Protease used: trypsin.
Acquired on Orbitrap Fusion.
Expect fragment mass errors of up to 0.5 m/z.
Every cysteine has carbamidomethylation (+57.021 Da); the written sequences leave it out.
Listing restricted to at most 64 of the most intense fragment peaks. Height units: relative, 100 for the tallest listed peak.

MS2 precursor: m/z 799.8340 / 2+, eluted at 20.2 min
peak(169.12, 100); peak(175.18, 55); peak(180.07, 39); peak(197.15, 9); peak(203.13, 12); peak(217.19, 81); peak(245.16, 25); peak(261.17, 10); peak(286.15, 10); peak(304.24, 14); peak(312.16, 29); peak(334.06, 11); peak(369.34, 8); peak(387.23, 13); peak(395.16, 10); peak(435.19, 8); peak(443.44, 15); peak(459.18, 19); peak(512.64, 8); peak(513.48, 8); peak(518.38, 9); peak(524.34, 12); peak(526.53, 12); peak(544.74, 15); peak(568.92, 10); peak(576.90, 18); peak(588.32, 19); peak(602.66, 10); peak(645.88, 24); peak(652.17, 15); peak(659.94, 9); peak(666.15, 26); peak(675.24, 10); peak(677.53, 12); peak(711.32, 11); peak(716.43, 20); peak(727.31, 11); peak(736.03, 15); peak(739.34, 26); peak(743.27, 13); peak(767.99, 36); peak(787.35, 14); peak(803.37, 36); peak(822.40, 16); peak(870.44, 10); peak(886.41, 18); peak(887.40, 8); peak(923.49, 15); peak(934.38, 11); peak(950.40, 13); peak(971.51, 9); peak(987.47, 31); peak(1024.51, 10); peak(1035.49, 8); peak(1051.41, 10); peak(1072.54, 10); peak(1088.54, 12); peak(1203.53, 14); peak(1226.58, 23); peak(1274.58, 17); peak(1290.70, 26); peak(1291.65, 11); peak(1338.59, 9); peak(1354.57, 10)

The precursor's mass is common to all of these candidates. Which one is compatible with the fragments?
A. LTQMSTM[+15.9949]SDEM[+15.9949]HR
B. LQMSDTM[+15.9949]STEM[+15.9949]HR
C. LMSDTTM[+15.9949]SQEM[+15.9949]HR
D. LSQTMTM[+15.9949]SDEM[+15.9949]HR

The peptide is LMSDTTM[+15.9949]SQEM[+15.9949]HR (C). Matched ions (b and y): 5 for A, 9 for B, 14 for C and 5 for D.

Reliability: probable
Peak labels: 217.19 = a2, 175.18 = y1, 803.37 = y6, 312.16 = y2, 245.16 = b2, 716.43 = y5, 459.18 = y3, 588.32 = y4, 576.90 = y9²⁺, 304.24 = a3, 743.27 = y12²⁺, 950.40 = y7, 526.53 = y8²⁺, 1354.57 = y11, 1051.41 = y8